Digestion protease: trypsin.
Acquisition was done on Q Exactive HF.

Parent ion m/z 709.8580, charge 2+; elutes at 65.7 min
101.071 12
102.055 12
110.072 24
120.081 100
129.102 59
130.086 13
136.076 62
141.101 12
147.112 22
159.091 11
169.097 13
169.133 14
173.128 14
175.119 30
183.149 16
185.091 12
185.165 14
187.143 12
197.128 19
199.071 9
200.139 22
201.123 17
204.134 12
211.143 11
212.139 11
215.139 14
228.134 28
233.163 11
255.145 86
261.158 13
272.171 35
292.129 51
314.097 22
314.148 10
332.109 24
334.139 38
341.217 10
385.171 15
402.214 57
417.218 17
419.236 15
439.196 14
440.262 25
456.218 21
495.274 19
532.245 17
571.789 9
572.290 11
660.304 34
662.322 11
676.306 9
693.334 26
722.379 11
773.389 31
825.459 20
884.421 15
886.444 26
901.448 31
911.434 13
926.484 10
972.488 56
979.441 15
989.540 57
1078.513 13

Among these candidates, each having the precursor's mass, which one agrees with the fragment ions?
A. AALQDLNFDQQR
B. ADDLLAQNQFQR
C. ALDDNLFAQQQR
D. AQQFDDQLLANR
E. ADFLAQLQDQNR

ADFLAQLQDQNR, labeled E. Matching the b and y ions to the spectrum gives 2 for A, 1 for B, 1 for C, 1 for D and 8 for E.

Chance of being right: 0.99
Peak labels:
m/z 101.07: imm(Q)
m/z 120.08: imm(F)
m/z 175.12: y1
m/z 334.14: b3
m/z 417.22: y3
m/z 532.25: y4
m/z 660.30: y5
m/z 773.39: y6
m/z 884.42: y7-NH3
m/z 901.45: y7
m/z 972.49: y8